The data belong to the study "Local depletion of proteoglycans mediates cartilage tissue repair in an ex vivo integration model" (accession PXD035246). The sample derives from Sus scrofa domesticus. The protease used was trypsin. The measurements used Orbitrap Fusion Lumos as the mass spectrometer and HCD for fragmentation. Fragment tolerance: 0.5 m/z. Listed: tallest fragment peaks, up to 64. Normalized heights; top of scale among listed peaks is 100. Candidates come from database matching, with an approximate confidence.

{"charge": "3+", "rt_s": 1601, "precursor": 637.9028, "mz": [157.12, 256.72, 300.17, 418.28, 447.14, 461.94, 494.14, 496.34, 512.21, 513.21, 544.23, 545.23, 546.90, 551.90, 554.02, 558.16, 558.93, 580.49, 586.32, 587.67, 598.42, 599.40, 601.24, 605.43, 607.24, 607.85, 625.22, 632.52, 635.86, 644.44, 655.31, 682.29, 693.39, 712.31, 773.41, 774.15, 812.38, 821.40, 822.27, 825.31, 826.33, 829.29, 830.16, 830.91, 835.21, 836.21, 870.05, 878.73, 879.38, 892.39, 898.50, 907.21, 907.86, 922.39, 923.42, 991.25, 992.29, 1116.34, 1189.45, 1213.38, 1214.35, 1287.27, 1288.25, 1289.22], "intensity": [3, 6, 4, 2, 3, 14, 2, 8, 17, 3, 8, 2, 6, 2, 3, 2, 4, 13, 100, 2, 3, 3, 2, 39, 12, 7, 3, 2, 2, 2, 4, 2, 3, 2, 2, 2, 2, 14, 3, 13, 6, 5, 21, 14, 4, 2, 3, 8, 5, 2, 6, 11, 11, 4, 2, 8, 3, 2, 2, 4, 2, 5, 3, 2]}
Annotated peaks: 512.21 -> y4; 580.49 -> y15+++; 256.72 -> y4++; 1287.27 -> b12; 300.17 -> y2; 1213.38 -> b11-NH3; 513.21 -> y4 iso1; 1288.25 -> b12 iso1; 625.22 -> y5; 644.44 -> b12++; 494.14 -> y4-H2O; 682.29 -> y6; 558.16 -> b10++; 1214.35 -> b11-NH3 iso1
Best match: GDAC[+57.0215]DHDDDNDGIPDDR[+10.0083]
Probability correct: 65%
Competing matches: other (35%)